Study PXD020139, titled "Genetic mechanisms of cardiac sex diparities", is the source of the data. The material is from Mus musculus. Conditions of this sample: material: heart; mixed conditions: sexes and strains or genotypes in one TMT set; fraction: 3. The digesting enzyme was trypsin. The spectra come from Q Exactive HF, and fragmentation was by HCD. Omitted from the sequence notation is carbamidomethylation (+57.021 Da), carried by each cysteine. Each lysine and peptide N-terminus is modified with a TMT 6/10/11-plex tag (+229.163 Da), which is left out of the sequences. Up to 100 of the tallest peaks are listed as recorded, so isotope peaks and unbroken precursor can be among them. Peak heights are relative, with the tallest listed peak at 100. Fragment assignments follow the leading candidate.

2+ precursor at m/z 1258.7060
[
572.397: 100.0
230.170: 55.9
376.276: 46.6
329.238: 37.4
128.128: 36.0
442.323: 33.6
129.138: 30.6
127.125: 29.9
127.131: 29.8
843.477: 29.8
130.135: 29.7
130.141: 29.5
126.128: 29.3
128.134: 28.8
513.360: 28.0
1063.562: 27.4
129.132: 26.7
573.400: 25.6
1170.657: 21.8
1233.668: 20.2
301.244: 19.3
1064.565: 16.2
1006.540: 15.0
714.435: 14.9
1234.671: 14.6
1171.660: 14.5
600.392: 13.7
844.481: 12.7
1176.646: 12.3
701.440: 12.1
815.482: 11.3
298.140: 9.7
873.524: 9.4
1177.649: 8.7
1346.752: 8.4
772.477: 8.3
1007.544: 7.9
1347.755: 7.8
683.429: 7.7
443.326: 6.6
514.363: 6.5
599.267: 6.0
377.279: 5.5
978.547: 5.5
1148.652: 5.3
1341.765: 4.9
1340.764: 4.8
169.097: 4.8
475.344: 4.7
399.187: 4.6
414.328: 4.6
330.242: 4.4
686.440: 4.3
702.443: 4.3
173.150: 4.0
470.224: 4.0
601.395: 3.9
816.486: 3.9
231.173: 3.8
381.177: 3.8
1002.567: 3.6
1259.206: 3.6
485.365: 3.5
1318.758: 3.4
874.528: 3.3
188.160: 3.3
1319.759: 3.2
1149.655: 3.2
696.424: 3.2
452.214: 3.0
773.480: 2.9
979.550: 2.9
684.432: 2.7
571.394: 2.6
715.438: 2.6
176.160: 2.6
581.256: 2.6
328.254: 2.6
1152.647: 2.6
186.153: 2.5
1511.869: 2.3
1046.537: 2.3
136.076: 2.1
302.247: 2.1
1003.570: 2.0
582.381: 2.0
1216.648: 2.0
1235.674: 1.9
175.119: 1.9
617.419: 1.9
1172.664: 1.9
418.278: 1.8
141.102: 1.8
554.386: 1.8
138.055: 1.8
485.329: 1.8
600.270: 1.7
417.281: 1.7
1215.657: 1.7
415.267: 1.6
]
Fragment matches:
376.28 → y1+ +K
475.34 → y2+ +V
572.40 → y3+ +P
701.44 → y4+ +E
772.48 → y5+ +A
873.52 → y6+ +T
1002.57 → y7+ +E
1170.66 → y9+ +PA
1340.76 → y11+ +GL
329.24 → b1+ +V
442.32 → b2+ +L
513.36 → b3+ +A
600.39 → b4+ +S
714.44 → b5+ +N
843.48 → b6+ +E
1006.54 → b7+ +Y
1063.56 → b8+ +G
1176.65 → b9+ +I
1233.67 → b10+ +G
1346.75 → b11+ +L
554.39 → y3-H2O+
683.43 → y4-H2O+
1152.65 → y9-H2O+
582.38 → b4-H2O+
696.42 → b5-H2O+
1046.54 → b8-NH3+
1215.66 → b10-H2O+
1216.65 → b10-NH3+
301.24 → a1+
414.33 → a2+
485.37 → a3+
686.44 → a5+
815.48 → a6+
978.55 → a7+
1148.65 → a9+
1318.76 → a11+
141.10 → internal PA-CO
169.10 → internal PA
298.14 → internal PAE
399.19 → internal PAET
470.22 → internal PAETA
599.27 → internal PAETAE
136.08 → immonium Y
230.17 → whole tag
126.13 → reporter
127.13 → reporter
127.13 → reporter
128.13 → reporter
128.13 → reporter
129.13 → reporter
129.14 → reporter
130.14 → reporter
130.14 → reporter
231.17 → whole tag isotope
302.25 → a1+ isotope
330.24 → b1+ isotope
377.28 → y1+ isotope
443.33 → b2+ isotope
514.36 → b3+ isotope
573.40 → y3+ isotope
600.27 → internal PAETAE isotope
601.40 → b4+ isotope
684.43 → y4-H2O+ isotope
702.44 → y4+ isotope
715.44 → b5+ isotope
773.48 → y5+ isotope
816.49 → a6+ isotope
844.48 → b6+ isotope
874.53 → y6+ isotope
979.55 → a7+ isotope
1003.57 → y7+ isotope
1007.54 → b7+ isotope
1064.57 → b8+ isotope
1149.66 → a9+ isotope
1171.66 → y9+ isotope
1172.66 → y9+ 2nd isotope
1177.65 → b9+ isotope
1234.67 → b10+ isotope
1235.67 → b10+ 2nd isotope
1319.76 → a11+ isotope
1341.77 → y11+ isotope
1347.76 → b11+ isotope
Best hit: VLASNEYGIGLPAETAEPVK
How sure: high, 99%
Mods: only the fixed ones
Molecular formula: C108[13C]8H188N24[15N]2O35
Mass error: +1.4 ppm
Share of listed intensity explained: 96%
Cleavages seen: 18 of 19
From protein: Titin (Ttn, A2ASS6)
Position in protein: 27061-27080